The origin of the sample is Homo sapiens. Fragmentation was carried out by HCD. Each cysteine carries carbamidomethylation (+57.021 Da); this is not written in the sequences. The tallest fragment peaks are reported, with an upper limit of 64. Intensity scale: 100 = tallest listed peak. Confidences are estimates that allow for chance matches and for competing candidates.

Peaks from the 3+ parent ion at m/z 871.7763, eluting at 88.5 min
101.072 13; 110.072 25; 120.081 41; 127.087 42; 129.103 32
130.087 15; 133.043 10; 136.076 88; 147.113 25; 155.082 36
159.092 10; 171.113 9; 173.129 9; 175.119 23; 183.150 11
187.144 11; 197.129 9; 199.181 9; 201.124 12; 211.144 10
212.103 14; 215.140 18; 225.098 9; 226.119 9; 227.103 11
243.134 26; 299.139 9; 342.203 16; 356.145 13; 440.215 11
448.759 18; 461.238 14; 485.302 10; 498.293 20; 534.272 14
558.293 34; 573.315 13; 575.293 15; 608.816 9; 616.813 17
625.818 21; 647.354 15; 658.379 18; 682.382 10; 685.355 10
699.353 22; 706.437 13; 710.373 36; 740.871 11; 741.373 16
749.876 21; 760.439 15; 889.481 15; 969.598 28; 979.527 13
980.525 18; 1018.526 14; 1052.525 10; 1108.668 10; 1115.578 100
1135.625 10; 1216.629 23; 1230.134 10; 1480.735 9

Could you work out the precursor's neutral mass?
2612.307 Da [(m/z − 1.00728) × 3].

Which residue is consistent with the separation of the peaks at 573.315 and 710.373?
Peak-to-peak difference 137.058; matches histidine (H), residue mass 137.059.

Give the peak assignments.
147.113 [y1]; 534.272 [y4]; 647.354 [y5]; 760.439 [y6]; 889.481 [y7]; 1018.526 [y8]; 1115.578 [y9]; 558.293 [y9++]; 1216.629 [y10]; 608.816 [y10++]; 1230.134 [y21++]; 155.082 [b2]; 573.315 [b6]; 710.373 [b7]; 461.238 [b9++]; 575.293 [b11++]; 625.818 [b12++]; 699.353 [b13++]; 749.876 [b14++]; 129.103 [y1-H2O]; 130.087 [y1-NH3]; 616.813 [b12-H2O++]; 1480.735 [b14-H2O]; 740.871 [b14-H2O++]; 127.087 [a2]; 682.382 [a7]; 212.103 [int. PN]; 215.140 [int. EL-CO]; 227.103 [int. PE]; 243.134 [int. EL]; 356.145 [int. PEE]; 440.215 [int. PNLD]; 101.072 [imm(Q)]; 110.072 [imm(H)]; 120.081 [imm(F)]; 741.373 [b14-H2O++ M+1]

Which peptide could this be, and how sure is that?
GPPHLAHPNLDTFTPEELLQQMK, 98%

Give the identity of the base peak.
It is y9 at m/z 1115.578: the last 9 residues (PEELLQQMK), charge 1+.

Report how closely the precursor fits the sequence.
The expected m/z is 871.7758, making the error +0.5 ppm.

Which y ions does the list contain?
y1, y4, y5, y6, y7, y8, y9, y10 and y21.